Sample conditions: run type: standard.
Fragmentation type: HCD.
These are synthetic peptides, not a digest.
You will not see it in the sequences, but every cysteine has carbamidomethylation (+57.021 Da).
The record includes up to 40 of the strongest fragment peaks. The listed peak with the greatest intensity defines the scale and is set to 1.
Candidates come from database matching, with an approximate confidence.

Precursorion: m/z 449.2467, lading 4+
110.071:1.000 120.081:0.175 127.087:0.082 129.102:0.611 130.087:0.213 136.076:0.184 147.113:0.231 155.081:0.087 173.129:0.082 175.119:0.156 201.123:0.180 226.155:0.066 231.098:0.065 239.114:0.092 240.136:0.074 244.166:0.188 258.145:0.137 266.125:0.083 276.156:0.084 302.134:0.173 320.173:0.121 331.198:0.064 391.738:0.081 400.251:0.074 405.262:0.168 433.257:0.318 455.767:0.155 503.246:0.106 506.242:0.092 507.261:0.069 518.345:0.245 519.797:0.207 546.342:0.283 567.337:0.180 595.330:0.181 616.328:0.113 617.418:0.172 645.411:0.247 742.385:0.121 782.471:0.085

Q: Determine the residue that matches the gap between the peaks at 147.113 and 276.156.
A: Subtraction gives 129.043, which matches the residue mass of glutamate (E) (129.043).

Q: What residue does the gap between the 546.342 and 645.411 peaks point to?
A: The spacing comes out at 99.069. That corresponds to valine (V), residue mass 99.068.

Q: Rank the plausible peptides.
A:
  RYLIVHQQIHTEEK (0.99)

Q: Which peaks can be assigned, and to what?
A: 110.071 -> imm. H, 129.102 -> y1-H2O, 433.257 -> b3, 546.342 -> b4, 645.411 -> b5, 518.345 -> a4, 147.113 -> y1, 130.087 -> y1-NH3, 519.797 -> b8(2+), 136.076 -> imm. Y, 567.337 -> b9-H2O(2+), 617.418 -> a5, 405.262 -> a3, 455.767 -> b7(2+), 258.145 -> y2-H2O, 320.173 -> b2, 239.114 -> int HT, 506.242 -> y4, 782.471 -> b6, 276.156 -> y2, 266.125 -> int HQ, 391.738 -> b6(2+), 231.098 -> int TE

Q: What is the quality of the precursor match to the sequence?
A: That is an error of -0.4 ppm, since the calculated m/z is 449.2469.

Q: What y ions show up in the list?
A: y1, y2 and y4.

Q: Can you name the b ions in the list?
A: b2, b3, b4, b5, b6, b7 and b8.